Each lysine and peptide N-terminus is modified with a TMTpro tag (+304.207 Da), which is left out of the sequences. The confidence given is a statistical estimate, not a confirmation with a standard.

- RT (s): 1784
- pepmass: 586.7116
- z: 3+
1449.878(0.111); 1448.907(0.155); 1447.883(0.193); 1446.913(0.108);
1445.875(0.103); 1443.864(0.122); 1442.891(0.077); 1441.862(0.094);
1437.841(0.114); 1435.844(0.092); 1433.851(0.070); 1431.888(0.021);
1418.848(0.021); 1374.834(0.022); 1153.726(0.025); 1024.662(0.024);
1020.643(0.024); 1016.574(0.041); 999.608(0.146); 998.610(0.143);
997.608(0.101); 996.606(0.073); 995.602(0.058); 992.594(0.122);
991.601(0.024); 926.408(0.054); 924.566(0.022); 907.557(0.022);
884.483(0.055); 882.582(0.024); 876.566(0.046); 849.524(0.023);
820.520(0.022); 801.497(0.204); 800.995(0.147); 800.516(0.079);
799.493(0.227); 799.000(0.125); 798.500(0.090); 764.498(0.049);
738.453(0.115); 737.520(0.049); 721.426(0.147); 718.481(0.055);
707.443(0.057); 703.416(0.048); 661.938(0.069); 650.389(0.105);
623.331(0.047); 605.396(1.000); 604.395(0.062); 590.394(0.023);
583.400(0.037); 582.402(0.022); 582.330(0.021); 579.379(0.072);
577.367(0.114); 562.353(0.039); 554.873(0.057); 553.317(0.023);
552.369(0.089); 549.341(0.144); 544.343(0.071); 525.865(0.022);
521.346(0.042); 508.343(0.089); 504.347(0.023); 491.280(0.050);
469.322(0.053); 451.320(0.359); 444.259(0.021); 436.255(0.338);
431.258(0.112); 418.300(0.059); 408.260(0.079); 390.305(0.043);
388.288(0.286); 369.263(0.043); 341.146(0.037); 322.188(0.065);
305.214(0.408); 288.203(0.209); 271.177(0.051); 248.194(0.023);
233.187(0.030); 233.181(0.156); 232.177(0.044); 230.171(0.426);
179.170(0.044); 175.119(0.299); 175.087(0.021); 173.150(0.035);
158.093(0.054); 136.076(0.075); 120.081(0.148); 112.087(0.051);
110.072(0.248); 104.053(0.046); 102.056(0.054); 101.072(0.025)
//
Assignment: MITAKPGK
How sure: high, 99%
PTMs: only the fixed ones | Theoretical neutral mass: 1757.1055 Da | Precursor error: +4.2 ppm | Protein's organism: Mus musculus | Neutral mass: 1757.113 Da
Interpreted peaks: 104.053: imm M, 305.214: intact tag, 408.260: a1, 436.255: b1, 451.320: y1, 508.343: y2, 521.346: a2, 549.341: b2, 554.873: y5 2+, 577.367: b5 2+, 605.396: y3, 650.389: b3, 661.938: y7 2+, 703.416: b4-H2O, 718.481: int. ITAK, 721.426: b4, 1153.726: b5

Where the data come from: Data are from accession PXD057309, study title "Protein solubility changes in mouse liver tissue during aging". The analysed material came from Mus musculus. Sample details: run type: fraction series; material: liver; fraction: 15. Proteins were proteolysed with trypsin. Recorded with HCD fragmentation (instrument: Orbitrap Exploris 480).